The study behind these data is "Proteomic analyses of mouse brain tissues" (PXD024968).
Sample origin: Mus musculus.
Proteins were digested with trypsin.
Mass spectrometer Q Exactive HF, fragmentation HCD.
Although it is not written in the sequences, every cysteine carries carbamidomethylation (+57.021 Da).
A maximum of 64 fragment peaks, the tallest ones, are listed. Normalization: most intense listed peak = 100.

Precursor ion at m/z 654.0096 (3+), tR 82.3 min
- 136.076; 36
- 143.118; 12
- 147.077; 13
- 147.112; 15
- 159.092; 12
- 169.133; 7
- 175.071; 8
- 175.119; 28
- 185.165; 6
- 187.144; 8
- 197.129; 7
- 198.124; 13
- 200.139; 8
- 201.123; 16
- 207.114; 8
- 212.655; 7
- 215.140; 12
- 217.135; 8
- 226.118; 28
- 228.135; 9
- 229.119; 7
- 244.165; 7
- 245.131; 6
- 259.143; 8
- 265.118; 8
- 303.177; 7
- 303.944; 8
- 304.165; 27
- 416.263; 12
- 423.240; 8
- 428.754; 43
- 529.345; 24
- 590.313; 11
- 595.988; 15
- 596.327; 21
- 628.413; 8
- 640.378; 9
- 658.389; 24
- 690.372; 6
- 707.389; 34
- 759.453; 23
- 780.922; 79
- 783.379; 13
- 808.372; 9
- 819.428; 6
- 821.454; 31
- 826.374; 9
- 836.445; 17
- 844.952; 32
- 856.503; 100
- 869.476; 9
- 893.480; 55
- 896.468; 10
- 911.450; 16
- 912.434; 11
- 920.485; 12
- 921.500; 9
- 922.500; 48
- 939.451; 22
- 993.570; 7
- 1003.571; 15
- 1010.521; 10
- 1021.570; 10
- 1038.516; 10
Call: no reliable match
Measured neutral mass: 1959.007 Da